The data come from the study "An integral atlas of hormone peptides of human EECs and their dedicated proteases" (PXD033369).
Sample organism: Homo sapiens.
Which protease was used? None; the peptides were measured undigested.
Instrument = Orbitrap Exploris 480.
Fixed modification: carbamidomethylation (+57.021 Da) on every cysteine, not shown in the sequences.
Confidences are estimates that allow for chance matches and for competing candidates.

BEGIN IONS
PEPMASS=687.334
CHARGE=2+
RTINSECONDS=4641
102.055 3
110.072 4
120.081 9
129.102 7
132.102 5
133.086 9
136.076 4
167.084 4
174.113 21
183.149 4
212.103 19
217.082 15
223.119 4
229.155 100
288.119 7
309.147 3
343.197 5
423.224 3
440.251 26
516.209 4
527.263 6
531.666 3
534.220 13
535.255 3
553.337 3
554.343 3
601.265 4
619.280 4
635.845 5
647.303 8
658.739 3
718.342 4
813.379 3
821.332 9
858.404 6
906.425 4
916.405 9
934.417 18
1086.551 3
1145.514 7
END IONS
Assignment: TDAPSFSDIPNPI (99%)
Molecular formula: C61H92N14O22
Monoisotopic mass: 1372.6511 Da
Explained intensity: 72%
Source protein: Alpha-S1-casein (CSN1S1, P02662)
Position in protein: 189-201
Observed mass: 1372.653 Da
Order not fixed by the main ion series: T1-D2, P4-F6, S7-D8
What each peak is: 132.102 = y1 +I, 229.155 = y2 +P, 343.197 = y3 +N, 440.251 = y4 +P, 553.337 = y5 +I, 1086.551 = y10, 217.082 = b2 +TD, 288.119 = b3 +A, 619.280 = b6 +PSF, 821.332 = b8 +SD, 934.417 = b9 +I, 1145.514 = b11 +PN, 423.224 = y4-NH3, 601.265 = b6-H2O, 916.405 = b9-H2O, 906.425 = a9, 212.103 = internal PN, 534.220 = internal PSFSD, 647.303 = internal PSFSDI, 120.081 = imm(F)